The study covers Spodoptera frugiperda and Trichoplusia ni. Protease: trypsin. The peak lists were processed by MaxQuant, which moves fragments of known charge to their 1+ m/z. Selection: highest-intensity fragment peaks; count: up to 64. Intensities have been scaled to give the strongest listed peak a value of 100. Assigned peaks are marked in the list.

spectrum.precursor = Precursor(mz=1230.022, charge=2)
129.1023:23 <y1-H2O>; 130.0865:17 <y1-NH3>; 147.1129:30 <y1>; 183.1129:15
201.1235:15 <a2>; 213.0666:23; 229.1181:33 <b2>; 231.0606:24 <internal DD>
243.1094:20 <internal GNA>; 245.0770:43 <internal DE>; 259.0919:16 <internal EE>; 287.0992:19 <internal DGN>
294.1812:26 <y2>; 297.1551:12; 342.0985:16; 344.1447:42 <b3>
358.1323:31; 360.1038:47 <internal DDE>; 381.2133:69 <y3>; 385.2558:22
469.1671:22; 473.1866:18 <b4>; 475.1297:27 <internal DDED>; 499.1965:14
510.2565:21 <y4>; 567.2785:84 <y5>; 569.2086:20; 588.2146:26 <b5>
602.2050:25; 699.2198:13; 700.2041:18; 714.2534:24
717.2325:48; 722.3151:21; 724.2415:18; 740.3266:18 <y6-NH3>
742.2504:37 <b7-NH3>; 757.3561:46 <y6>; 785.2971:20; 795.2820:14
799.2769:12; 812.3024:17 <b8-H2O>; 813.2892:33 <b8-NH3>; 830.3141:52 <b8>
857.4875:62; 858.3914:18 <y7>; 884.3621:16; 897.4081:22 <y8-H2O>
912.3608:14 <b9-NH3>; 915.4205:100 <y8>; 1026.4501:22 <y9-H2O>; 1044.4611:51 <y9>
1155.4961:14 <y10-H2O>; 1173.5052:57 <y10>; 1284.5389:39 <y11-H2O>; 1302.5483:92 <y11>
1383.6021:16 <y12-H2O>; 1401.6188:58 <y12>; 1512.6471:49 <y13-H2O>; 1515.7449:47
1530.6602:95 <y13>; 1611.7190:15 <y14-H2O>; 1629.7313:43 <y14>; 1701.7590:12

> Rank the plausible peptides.
IDDEDGNAVEVEEEGTW[Trp->Kynurenin]GESFK
How sure: probable
Other candidates: none

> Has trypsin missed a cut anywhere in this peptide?
No, none.